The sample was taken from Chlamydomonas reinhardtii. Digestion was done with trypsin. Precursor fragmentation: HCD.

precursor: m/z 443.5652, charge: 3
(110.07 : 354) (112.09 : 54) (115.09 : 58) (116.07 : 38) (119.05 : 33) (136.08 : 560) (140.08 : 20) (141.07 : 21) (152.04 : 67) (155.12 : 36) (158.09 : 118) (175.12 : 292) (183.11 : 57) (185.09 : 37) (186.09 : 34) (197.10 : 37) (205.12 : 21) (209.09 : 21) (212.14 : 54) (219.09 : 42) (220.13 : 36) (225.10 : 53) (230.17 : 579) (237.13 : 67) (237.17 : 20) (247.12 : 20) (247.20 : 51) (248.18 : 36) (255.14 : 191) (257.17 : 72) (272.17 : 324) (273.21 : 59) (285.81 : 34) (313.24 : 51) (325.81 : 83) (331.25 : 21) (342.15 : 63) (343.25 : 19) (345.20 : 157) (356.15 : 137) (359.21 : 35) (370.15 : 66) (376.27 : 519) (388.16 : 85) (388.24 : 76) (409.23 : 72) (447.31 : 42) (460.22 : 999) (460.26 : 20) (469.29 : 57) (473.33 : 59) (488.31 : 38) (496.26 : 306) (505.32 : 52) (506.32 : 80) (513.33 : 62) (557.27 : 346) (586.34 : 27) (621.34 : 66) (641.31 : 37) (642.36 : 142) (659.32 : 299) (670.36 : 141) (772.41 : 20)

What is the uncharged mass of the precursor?
By the relation M = (m/z − 1.00728) × 3, M is 1327.674 Da.

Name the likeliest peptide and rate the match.
(+229.16)-DDPLYSHPR
Confidence: almost certain, 99%

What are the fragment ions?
{"110.07": "imm H", "112.09": "imm R-NH3", "136.08": "imm Y", "158.09": "y1-NH3", "175.12": "y1", "197.10": "int. SH-CO", "205.12": "y3^2+", "225.10": "int. SH", "230.17": "cleaved tag", "255.14": "y2-NH3", "272.17": "y2", "345.20": "b1", "370.15": "int. YSH-H2O", "388.16": "int. YSH", "409.23": "y3", "460.22": "b2", "496.26": "y4", "557.27": "b3", "641.31": "y5-H2O", "642.36": "a4", "659.32": "y5", "670.36": "b4", "772.41": "y6"}

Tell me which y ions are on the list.
y1, y2, y3, y4, y5 and y6.

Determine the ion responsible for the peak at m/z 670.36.
The ion at m/z 670.36 is b4, corresponding to the first 4 residues (DDPL), charge 1+.

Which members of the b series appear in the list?
b1, b2, b3 and b4.